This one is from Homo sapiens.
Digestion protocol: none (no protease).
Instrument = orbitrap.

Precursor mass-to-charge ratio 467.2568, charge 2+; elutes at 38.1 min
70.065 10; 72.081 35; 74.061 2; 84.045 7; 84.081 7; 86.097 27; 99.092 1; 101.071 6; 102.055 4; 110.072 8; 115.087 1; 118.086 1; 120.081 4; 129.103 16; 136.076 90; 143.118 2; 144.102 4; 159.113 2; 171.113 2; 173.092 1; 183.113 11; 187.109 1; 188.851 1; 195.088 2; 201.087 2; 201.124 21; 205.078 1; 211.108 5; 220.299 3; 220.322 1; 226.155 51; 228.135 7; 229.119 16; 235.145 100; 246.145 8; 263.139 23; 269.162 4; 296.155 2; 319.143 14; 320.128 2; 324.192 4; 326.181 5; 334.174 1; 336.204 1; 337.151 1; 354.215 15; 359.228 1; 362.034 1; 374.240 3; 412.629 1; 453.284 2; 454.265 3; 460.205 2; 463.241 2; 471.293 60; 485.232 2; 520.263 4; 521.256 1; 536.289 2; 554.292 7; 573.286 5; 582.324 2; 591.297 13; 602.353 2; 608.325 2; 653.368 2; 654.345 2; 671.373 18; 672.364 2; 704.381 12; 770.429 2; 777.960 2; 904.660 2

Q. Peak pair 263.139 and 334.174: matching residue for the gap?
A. With a residue mass of 71.037, alanine (A) matches the gap of 71.035.

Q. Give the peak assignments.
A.
- immonium P, 70.065
- immonium V, 72.081
- immonium E-H2O, 84.045
- immonium K-NH3, 84.081
- immonium Q, 101.071
- immonium E, 102.055
- y_1, 118.086
- immonium Y, 136.076
- VA-CO internal, 143.118
- VA internal, 171.113
- AE-CO internal, 173.092
- AE internal, 201.087
- PK internal, 226.155
- y_2-H2O, 228.135
- y_2-NH3, 229.119
- a_2, 235.145
- y_2, 246.145
- b_2, 263.139
- b_3, 334.174
- PKQ internal, 354.215
- y_3, 374.240
- y_4-H2O, 453.284
- y_4-NH3, 454.265
- y_4, 471.293
- y_5-H2O, 582.324
- y_6-H2O, 653.368
- y_6-NH3, 654.345
- y_6, 671.373

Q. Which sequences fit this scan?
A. YVAEPKQV
Confidence in the match: 0.99

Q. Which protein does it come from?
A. BLOC-2 complex member HPS3 (HPS3, Q969F9), residues 635 to 642.

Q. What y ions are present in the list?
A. y1, y2, y3, y4 and y6.

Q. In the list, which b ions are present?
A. b2 and b3.